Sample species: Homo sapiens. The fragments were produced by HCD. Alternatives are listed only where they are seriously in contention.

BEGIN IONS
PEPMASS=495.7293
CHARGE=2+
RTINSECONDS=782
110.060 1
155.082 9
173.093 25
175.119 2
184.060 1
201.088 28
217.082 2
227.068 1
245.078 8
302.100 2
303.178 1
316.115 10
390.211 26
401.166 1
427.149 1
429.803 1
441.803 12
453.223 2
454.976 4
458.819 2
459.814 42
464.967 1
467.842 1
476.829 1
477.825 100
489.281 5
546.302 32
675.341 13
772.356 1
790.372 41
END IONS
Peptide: AEDEGVSQR (confidence 99%)
Modified residues: none
Chemical formula: C38H63N13O18
Calculated mass: 989.4414 Da
Fragment annotation: 790.372: y(7) | 546.302: y(5) | 201.088: b(2) | 390.211: y(3) | 173.093: a(2) | 675.341: y(6) | 316.115: b(3) | 245.078: ED internal | 489.281: y(4) | 175.119: y(1) | 302.100: DEG internal | 217.082: ED-CO internal | 227.068: ED-H2O internal | 427.149: b(4)-H2O | 401.166: DEGV internal | 772.356: y(7)-H2O | 303.178: y(2)